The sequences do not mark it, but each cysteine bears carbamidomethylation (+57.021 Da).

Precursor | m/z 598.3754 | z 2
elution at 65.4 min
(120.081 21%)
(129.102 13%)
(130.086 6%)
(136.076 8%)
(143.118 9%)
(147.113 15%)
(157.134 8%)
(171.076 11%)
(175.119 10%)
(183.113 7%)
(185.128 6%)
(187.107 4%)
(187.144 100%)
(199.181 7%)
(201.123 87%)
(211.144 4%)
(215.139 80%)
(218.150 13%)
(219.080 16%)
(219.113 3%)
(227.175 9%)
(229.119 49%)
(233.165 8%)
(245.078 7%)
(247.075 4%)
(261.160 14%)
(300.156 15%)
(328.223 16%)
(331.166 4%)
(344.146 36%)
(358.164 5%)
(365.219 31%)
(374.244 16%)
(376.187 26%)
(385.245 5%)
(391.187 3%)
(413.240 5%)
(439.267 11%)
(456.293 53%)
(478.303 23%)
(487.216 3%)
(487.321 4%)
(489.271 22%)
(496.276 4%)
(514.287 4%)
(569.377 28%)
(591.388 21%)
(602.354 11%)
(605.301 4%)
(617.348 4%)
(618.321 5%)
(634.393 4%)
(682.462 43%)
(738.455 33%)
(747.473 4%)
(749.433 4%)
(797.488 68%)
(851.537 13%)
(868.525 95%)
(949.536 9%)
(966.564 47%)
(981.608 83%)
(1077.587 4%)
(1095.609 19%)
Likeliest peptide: TLLADLLPLAR
Estimated probability: 0.99
Modifications: none
Elemental formula: C55H98N14O15
Calculated monoisotopic mass: 1194.7336 Da
Precursor error: +2.2 ppm
Matched intensity: 50%
Cleavages seen: 7 of 10
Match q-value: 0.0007
Neutral mass: 1194.736 Da
Labelled peaks:
175.12,y1
456.29,y4
569.38,y5
682.46,y6
797.49,y7
868.53,y8
981.61,y9
215.14,b2
328.22,b3
514.29,b5
439.27,y4-NH3
496.28,b5-H2O
187.14,a2
157.13,internal-LA-CO
185.13,internal-LA
199.18,internal-LL-CO
211.14,internal-LP
227.18,internal-LL
300.16,internal-LAD
413.24,internal-LLAD
Apparently also in the isolation window: VEDLFLLFAK (2+), giving y1 147.11, y2 218.15, b2 229.12, b3 344.15, y3 365.22, y4 478.30, y5 591.39, y6 738.46, y7 851.54, y8 966.56, y9 1095.61

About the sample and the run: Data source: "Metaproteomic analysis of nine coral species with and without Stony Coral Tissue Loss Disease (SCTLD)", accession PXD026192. Protein cleavage by trypsin. The peptides were measured on Orbitrap Fusion Lumos.